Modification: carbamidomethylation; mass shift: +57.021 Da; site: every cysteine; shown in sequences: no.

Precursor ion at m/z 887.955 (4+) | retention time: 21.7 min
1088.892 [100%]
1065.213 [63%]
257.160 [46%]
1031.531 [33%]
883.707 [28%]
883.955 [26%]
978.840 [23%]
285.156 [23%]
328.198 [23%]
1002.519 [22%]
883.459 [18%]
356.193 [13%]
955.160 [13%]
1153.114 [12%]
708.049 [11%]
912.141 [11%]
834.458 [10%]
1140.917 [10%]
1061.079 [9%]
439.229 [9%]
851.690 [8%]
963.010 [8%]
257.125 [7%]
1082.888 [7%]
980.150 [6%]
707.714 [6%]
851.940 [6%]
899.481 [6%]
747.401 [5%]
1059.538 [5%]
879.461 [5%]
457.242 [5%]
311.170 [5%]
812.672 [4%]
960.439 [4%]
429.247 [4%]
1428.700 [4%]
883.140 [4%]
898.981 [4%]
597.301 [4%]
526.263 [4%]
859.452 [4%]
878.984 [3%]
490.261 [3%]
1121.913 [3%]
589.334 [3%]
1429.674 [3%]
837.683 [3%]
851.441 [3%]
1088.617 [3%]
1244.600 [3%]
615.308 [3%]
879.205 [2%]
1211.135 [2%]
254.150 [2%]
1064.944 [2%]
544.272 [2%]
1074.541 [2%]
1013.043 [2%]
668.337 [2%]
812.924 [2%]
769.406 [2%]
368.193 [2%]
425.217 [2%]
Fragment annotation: 490.261 = y4, 589.334 = y5, 747.401 = y7, 834.458 = y16(2+), 898.981 = y17(2+), 963.010 = y18(2+), 1061.079 = y20(2+), 707.714 = y20(3+), 1153.114 = y22(2+), 859.452 = y24(3+), 883.140 = y25(3+), 912.141 = y26(3+), 955.160 = y27(3+), 978.840 = y28(3+), 1002.519 = y29(3+), 1031.531 = y30(3+), 1065.213 = y31(3+), 1088.892 = y32(3+), 1121.913 = y33(3+), 1140.917 = y34(3+), 285.156 = b4, 356.193 = b5, 457.242 = b6, 544.272 = b7, 615.308 = b8, 1244.600 = b14, 439.229 = b6-18, 526.263 = b7-18, 597.301 = b8-18, 668.337 = b9-18, 257.160 = a4, 328.198 = a5, 429.247 = a6, 883.459 = precursor-18(4+), 883.707 = precursor-17(4+), 708.049 = y20(3+)+i, 883.955 = precursor-17(4+)+i, 899.481 = y17(2+)+i
Best candidate: GAGVATSAAESARDPSPVQEPTRPSTPALSAVSVER [very high, 99%]
Mods: none
Protein match: GYF domain-containing protein (MXAN_2752, Q1D8Q4)
Precursor neutral mass: 3547.791 Da
Stretches of unproven order: G1-A2, R13-D14, P15-S16, P17-V18, P21-L29, S30-A31, S33-R36

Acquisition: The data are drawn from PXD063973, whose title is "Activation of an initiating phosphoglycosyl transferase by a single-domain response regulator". This sample is of Myxococcus xanthus DK 1622 origin. The sample: strain: DK1622 background; material: cells. For digestion, trypsin was used. Note that the data were acquired on Orbitrap Exploris 480 with HCD fragmentation.